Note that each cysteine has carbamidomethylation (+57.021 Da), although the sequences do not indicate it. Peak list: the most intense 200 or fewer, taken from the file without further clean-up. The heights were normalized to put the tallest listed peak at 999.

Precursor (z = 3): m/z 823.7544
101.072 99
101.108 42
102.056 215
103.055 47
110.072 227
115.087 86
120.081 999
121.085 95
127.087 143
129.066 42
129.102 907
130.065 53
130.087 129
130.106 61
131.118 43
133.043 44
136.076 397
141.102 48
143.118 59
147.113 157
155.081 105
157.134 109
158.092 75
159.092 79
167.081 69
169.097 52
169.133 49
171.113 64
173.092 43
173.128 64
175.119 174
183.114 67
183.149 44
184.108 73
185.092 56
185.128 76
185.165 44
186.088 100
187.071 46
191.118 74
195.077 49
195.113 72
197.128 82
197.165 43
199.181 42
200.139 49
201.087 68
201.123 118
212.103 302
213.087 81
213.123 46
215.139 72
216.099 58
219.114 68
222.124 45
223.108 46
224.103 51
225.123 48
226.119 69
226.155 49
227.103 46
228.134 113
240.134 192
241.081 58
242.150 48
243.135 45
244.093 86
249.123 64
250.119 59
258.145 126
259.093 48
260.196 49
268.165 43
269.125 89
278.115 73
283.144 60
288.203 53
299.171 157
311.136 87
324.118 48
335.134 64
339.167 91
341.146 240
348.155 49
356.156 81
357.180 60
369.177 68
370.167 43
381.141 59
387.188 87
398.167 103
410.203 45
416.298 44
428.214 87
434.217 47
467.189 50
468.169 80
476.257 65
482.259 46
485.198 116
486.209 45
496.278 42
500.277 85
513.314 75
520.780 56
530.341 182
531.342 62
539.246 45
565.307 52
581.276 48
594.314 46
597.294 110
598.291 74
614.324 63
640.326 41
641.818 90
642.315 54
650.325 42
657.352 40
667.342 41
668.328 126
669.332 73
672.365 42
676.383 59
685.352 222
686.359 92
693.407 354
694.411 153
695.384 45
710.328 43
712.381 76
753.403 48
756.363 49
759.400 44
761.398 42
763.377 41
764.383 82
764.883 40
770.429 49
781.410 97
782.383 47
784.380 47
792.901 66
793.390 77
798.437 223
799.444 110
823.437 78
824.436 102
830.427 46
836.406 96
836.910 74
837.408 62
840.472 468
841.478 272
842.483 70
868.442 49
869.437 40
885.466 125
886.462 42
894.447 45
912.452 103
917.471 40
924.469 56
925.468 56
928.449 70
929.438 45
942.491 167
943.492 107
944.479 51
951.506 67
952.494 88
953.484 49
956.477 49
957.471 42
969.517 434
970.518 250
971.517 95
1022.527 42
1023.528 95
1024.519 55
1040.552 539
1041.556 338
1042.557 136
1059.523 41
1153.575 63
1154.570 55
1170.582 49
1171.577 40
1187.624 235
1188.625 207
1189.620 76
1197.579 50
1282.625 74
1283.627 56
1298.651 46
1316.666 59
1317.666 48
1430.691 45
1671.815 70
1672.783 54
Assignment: KEELNAISGPNEFAEFYNRLK
Estimated probability: 0.99
Lower-ranked matches: none
Modified residues: none
Molecular formula: C111H169N29O35
Theoretical neutral mass: 2468.2336 Da
Source protein: Splicing factor 3A subunit 3 (SF3A3, Q12874)
Protein positions: 69-89
Order taken from the database: K1-E2, N5-A6, P10-N11
Ion assignments:
101.11	a1
102.06	imm. E
120.08	imm. F
121.09	imm. F M+1
127.09	internal GP-28
129.10	y1-18
130.09	y1-17
130.11	y1-18 M+1
136.08	imm. Y
147.11	y1
155.08	internal GP
157.13	internal AI-28
158.09	internal NA-28
173.09	internal AE-28
173.13	internal IS-28
183.11	internal IS-18
184.11	internal PN-28
185.09	b3-18(2+)
185.13	internal AI
186.09	internal NA
191.12	internal FA-28
200.14	y3-17(2+)
201.09	internal AE
201.12	internal IS
212.10	internal PN
215.14	internal EL-28
216.10	internal NE-28
219.11	internal FA
225.12	internal EL-18
228.13	internal LN
240.13	b2-18
241.08	internal EE-18
243.14	internal EL
244.09	internal NE
250.12	internal YN-28
258.15	b2
259.09	internal EE
260.20	y2
269.13	internal GPN
278.12	internal YN
299.17	internal LNA
341.15	internal PNE
348.16	internal EFA
356.16	internal SGPN
369.18	b3-18
387.19	b3
398.17	internal GPNE
416.30	y3
428.21	internal ELNA
434.22	internal YNR
476.26	y7-18(2+)
482.26	b4-18
500.28	b4
513.31	y4-17
520.78	y8(2+)
530.34	y4
531.34	y4 M+1
594.31	y9(2+)
597.29	b5-17
641.82	b12(2+)
642.32	b12(2+) M+1
650.33	y10-17(2+)
657.35	a6
667.34	b6-18
668.33	b6-17
669.33	b6-17 M+1
676.38	y5-17
685.35	b6
686.36	b6 M+1
693.41	y5
694.41	y5 M+1
764.38	y12(2+)
764.88	y12(2+) M+1
781.41	b7-17
784.38	y13-17(2+)
792.90	y13(2+)
798.44	b7
799.44	b7 M+1
836.41	y14(2+)
836.91	y14(2+) M+1
837.41	y14(2+) M+2
840.47	y6
841.48	y6 M+1
842.48	y6 M+2
868.44	b8-17
885.47	b8
886.46	b8 M+1
925.47	b9-17
942.49	b9
943.49	b9 M+1
951.51	y7-18
952.49	y7-17
969.52	y7
970.52	y7 M+1
971.52	y7 M+2
1023.53	y8-17
1040.55	y8
1041.56	y8 M+1
1042.56	y8 M+2
1187.62	y9
1188.63	y9 M+1
1189.62	y9 M+2
1282.63	b12
1283.63	b12 M+1
1298.65	y10-18
1316.67	y10
1317.67	y10 M+1
1671.82	y14

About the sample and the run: The sample originates from Homo sapiens. Sample details: material: peripheral blood mononuclear cells; treatment: inflammatory stimulation plus dexamethasone; extract: nuclear proteins; method: Q Exactive LC-MS/MS. Cleavage enzyme: trypsin. Note that fragmentation was by HCD.